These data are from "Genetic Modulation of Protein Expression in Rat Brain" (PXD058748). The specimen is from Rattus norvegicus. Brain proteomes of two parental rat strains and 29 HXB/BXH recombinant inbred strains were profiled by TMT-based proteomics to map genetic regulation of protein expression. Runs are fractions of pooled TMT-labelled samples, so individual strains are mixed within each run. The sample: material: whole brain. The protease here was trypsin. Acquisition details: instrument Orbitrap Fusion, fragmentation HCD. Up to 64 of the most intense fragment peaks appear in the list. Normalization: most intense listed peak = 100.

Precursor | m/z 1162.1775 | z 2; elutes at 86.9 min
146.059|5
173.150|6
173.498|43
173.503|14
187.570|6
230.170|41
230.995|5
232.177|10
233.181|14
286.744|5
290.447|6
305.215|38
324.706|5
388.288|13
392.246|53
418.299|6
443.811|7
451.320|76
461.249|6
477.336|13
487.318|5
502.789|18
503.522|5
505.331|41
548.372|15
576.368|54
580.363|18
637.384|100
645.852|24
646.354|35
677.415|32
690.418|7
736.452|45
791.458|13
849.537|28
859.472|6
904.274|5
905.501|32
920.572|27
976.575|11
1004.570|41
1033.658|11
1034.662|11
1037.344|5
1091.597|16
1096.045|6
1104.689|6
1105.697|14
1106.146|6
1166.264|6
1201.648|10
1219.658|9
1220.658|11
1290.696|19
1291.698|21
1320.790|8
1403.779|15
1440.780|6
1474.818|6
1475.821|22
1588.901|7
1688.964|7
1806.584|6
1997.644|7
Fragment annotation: 305.215: tag ion, 392.246: b1, 451.320: y1, 477.336: a2, 487.318: b2-H2O, 505.331: b2, 548.372: a3, 576.368: b3, 580.363: y2, 637.384: y3, 677.415: b4, 736.452: y4, 791.458: b6, 849.537: y5, 905.501: b7, 920.572: y6, 976.575: a8, 1004.570: b8, 1033.658: y7, 1034.662: y7 iso1, 1091.597: b9, 1104.689: y8, 1201.648: b10-H2O, 1219.658: b10, 1220.658: b10 iso1, 1290.696: b11, 1291.698: b11 iso1, 1403.779: b12, 1474.818: b13
Shortlist: {"(tmtpro)-SLATGGNVSQALALVGEK(tmtpro)": "99%"}
Modifications: a TMTpro tag on the N-terminus and a TMTpro tag on K18 | Precursor error: +0.0 ppm | Matched intensity: 66% | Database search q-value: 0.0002 | Neutral mass: 2322.340 Da | Residues whose order the peaks leave open: none